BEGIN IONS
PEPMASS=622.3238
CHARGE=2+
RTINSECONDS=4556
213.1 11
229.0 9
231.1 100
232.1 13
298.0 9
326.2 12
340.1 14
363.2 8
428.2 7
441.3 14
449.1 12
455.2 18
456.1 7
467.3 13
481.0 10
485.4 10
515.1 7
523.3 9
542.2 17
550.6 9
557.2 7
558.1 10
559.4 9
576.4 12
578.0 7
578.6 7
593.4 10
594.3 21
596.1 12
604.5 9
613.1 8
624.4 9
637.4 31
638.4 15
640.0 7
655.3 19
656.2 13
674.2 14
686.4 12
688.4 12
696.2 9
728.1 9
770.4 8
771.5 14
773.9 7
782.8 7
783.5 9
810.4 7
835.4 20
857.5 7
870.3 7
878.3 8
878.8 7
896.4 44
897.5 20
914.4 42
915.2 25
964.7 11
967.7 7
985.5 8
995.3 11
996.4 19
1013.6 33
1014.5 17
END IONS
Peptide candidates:
1. DPLESIDSGVLV (0.99)
Precursor mass error: -1.0 ppm
Bonds covered: 9 of 11
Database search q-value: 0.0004
Neutral mass: 1242.633 Da
Specificity: one end was not made by the enzyme
Annotation: 213.1 = b2, 231.1 = y2, 326.2 = b3, 455.2 = b4, 456.1 = b4 isotope, 542.2 = b5, 637.4 = b6-H2O, 638.4 = b6-H2O isotope, 655.3 = b6, 770.4 = b7, 857.5 = b8, 896.4 = b9-H2O, 897.5 = b9-H2O isotope, 914.4 = b9, 915.2 = b9 isotope, 985.5 = a10, 1013.6 = b10, 1014.5 = b10 isotope

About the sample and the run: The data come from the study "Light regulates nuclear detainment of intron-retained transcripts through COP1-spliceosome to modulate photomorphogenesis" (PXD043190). This one is from Arabidopsis thaliana. Conditions of this sample: genotype: DCS6 overexpression (YFP tag); treatment: immunoprecipitation bait DCS6 (YFP tag). Digestion: trypsin. The spectra come from Orbitrap Fusion, and fragmentation was by HCD. Fragment masses are of low resolution, good to about 0.5 m/z.